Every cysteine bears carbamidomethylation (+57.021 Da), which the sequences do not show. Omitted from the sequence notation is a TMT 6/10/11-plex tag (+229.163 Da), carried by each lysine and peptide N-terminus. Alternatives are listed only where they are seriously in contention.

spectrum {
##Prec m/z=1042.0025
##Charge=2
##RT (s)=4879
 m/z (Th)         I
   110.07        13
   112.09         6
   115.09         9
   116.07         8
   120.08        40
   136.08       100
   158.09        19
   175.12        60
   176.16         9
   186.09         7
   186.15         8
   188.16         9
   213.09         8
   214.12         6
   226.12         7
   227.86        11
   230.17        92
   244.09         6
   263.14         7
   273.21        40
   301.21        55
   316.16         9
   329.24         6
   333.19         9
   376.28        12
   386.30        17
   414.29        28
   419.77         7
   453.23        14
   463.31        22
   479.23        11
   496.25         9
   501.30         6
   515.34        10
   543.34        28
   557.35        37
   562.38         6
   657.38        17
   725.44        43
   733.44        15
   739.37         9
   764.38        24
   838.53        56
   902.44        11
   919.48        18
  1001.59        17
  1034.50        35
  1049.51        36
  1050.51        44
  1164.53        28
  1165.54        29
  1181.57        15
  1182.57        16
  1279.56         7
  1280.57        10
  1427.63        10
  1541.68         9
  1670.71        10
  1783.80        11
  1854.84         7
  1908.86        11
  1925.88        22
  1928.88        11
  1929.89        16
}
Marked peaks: 175.12 (y1 +R); 333.19 (y3 +GT); 496.25 (y4 +Y); 739.37 (y7 +GSV); 902.44 (y8 +Y); 1049.51 (y9 +F); 1164.53 (y10 +D); 1279.56 (y11 +D); 301.21 (b1 +A); 414.29 (b2 +L); 543.34 (b3 +E); 657.38 (b4 +N); 919.48 (b6 +FD); 1034.50 (b7 +D); 1181.57 (b8 +F); 158.09 (y1-NH3); 316.16 (y3-NH3); 479.23 (y4-NH3); 273.21 (a1); 386.30 (a2); 515.34 (a3); 244.09 (int(EN)); 263.14 (int(VY)); 112.09 (immonium R-NH3); 120.08 (immonium F); 136.08 (immonium Y); 230.17 (cleaved tag); 1050.51 (y9 13C); 1165.54 (y10 13C); 1182.57 (b8 13C); 1280.57 (y11 13C)
Suggested sequence: ALENFDDFYGSVYGTR
Reliability: 99%
PTMs: only the fixed ones; Calculated mass: 2081.9897 Da; Matched intensity: 64%; Cleavages seen: 12 of 15; Taxon: Drosophila melanogaster; Precursor neutral mass: 2081.990 Da

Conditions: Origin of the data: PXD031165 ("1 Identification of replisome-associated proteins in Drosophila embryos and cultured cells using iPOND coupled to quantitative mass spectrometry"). Taxonomy: Drosophila melanogaster. Sample conditions: extract: iPOND streptavidin pull-down of EdU-labelled nascent chromatin; multiplexed conditions: EdU pulse and thymidine chase replicates. Cleaved with trypsin. Fragmented using HCD.